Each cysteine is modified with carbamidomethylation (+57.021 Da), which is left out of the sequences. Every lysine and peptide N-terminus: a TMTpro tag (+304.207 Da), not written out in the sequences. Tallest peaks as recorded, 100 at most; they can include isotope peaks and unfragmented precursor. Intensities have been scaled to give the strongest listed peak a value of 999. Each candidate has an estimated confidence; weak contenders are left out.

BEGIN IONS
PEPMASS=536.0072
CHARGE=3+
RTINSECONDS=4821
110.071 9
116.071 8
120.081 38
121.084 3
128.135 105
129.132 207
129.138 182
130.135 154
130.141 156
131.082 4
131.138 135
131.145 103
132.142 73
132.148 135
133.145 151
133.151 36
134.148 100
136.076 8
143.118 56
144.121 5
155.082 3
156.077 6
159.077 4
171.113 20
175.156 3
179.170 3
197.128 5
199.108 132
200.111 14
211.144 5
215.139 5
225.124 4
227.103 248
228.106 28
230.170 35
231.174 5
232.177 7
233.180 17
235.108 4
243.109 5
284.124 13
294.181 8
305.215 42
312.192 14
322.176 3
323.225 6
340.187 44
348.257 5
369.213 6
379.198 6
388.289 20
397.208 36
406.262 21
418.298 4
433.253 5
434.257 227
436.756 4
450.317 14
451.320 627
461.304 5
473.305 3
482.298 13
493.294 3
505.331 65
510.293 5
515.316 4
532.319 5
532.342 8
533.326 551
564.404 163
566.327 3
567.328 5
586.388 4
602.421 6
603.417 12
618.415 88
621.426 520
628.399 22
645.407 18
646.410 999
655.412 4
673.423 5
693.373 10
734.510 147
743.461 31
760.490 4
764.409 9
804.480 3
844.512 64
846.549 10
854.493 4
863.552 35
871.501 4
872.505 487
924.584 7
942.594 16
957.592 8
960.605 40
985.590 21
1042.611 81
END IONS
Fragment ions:
  451.32 y1 +K
  564.40 y2 +I
  621.43 y3 +G
  734.51 y4 +L
  863.55 y5 +E
  960.61 y6 +P
  434.26 b1 +E
  533.33 b2 +V
  646.41 b3 +L
  743.46 b4 +P
  872.51 b5 +E
  985.59 b6 +L
  1042.61 b7 +G
  603.42 y3-18
  942.59 y6-18
  515.32 b2-18
  628.40 b3-18
  854.49 b5-18
  406.26 a1
  505.33 a2
  618.42 a3
  844.51 a5
  957.59 a6
  143.12 LG-28 internal
  171.11 LG internal
  199.11 PE-28 internal
  211.14 LP internal
  227.10 PE internal
  322.18 LPE-18 internal
  340.19 LPE internal
  397.21 PELG internal
  510.29 PELGI internal
  305.22 intact tag
  128.14 reporter ion
  129.13 reporter ion
  129.14 reporter ion
  130.14 reporter ion
  130.14 reporter ion
  131.14 reporter ion
  131.15 reporter ion
  132.14 reporter ion
  132.15 reporter ion
  133.15 reporter ion
  133.15 reporter ion
  134.15 reporter ion
  144.12 LG-28 internal+i
  200.11 PE-28 internal+i
  228.11 PE internal+i
Ranking:
  EVLPELGIK - secure
Modified residues: only the fixed ones
Formula: C62[13C]14H130N12[15N]4O20
Theoretical neutral mass: 1604.9998 Da
Explained intensity: 94%
Bond coverage: 8 of 8
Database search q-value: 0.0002
Observed mass: 1605.000 Da
Order taken from the database: none

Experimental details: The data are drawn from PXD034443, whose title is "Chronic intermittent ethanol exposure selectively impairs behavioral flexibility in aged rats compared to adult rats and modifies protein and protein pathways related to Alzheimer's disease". Species sampled: Rattus norvegicus. Sample conditions: material: hippocampus; time: aged (70 weeks old at start); tmt mix: ethanol gavage and water gavage rats; fraction: 4. Protein cleavage by trypsin. The peptides were measured on Q Exactive HF.